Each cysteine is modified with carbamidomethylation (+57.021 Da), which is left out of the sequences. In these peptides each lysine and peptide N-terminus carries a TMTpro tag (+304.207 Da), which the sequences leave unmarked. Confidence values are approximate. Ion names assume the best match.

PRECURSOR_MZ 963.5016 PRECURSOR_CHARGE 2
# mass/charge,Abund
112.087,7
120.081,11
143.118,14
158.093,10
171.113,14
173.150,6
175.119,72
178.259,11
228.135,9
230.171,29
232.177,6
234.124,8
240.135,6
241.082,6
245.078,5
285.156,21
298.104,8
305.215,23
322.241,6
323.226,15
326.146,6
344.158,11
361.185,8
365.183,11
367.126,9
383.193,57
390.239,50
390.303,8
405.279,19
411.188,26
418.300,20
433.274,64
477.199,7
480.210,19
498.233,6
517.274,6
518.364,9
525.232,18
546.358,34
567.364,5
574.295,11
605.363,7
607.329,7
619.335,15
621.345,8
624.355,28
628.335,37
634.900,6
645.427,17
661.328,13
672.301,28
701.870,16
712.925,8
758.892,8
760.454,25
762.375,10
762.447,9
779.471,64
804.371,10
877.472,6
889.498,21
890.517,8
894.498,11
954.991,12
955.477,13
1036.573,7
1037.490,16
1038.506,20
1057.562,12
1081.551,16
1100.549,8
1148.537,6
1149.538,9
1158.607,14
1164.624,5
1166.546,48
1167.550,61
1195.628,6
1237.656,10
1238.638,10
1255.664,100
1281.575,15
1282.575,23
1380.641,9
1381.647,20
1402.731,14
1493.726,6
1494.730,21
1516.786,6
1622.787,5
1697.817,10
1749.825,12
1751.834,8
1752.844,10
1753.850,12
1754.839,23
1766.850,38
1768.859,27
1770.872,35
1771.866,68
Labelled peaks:
y1	175.119
y3	361.185
y5	517.274
y6	574.295
y7	661.328
y8	762.375
y11	1166.546
y12	1281.575
y13	1380.641
y14	1493.726
b1	433.274
b2	546.358
b3	645.427
b4	760.454
b5	889.498
b6	1036.573
b7	1164.624
y1-NH3	158.093
y3-NH3	344.158
y11-H2O	1148.537
a1	405.279
a2	518.364
precursor-NH3++	954.991
immonium R-NH3	112.087
immonium F	120.081
tag ion	305.215
y11 isotope	1167.550
y12 isotope	1282.575
Peptide matches: {"QLVDEFQTSGGVGER": "99%"}
Formula: C76[13C]7H133N21[15N]2O29
Calculated monoisotopic mass: 1924.9815 Da
Matched intensity: 31%
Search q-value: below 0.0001
Organism: Mus musculus
Order not shown by the fragments: G11-V12, G13-E14

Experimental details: Source species: Mus musculus. Protease for the digest: trypsin. Acquisition details: instrument Orbitrap Fusion Lumos, fragmentation HCD.